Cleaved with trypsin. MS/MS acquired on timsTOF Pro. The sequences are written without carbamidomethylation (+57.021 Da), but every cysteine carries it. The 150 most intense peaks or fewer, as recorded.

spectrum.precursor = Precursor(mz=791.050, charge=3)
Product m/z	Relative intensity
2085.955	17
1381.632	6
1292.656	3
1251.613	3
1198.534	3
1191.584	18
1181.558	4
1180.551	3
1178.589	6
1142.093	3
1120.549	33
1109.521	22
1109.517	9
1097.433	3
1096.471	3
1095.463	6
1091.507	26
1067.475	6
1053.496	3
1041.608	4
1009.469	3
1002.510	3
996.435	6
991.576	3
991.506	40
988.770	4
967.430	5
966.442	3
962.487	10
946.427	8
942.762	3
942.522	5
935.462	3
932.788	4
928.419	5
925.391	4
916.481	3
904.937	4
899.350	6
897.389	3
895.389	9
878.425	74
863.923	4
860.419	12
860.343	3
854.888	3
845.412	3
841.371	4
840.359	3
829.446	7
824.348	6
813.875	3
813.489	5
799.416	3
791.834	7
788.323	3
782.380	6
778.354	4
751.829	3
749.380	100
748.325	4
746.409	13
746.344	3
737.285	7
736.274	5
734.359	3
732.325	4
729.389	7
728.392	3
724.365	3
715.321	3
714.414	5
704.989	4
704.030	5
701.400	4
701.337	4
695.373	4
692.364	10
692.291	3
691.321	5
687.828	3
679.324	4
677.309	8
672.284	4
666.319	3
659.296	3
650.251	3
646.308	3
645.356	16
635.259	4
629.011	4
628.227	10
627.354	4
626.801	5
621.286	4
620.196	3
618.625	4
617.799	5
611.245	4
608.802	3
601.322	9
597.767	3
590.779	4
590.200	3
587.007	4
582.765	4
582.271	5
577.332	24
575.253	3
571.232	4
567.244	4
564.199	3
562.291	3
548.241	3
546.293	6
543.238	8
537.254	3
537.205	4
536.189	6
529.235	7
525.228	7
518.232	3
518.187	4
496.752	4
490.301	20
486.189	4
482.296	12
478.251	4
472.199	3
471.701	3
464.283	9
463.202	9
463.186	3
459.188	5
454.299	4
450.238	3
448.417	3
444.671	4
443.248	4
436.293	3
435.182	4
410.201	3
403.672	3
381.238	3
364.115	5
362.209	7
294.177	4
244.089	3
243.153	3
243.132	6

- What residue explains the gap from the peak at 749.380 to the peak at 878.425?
  gap=129.045; residue=glutamate (E); residue mass=129.043

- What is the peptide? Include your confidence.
  IATPVYTTDM[Oxidation]AAELEGDSPVFK
Chance of being right: 0.99
Lower-ranked matches: none in contention

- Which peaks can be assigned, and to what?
  internal EL 243.132; y2 294.177; internal TDM[Oxidation] 364.115; a5 454.299; b5-H2O 464.283; b5 482.296; y4 490.301; y5 577.332; b6-H2O 627.354; b6 645.356; internal PVYTTD 677.309; y6 692.364; b7-H2O 728.392; b7 746.409; y7 749.380; b8-H2O 829.446; y16-H2O^2 854.888; y8-H2O 860.419; y8 878.425; b9 962.487; y9 991.506; b10-H2O 1091.507; b10 1109.517; y10 1120.549; b11 1180.551; b11 iso1 1181.558; y11 1191.584; y19 2085.955

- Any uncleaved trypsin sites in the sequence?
  No, none.

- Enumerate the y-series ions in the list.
  y2, y4, y5, y6, y7, y8, y9, y10, y11 and y19.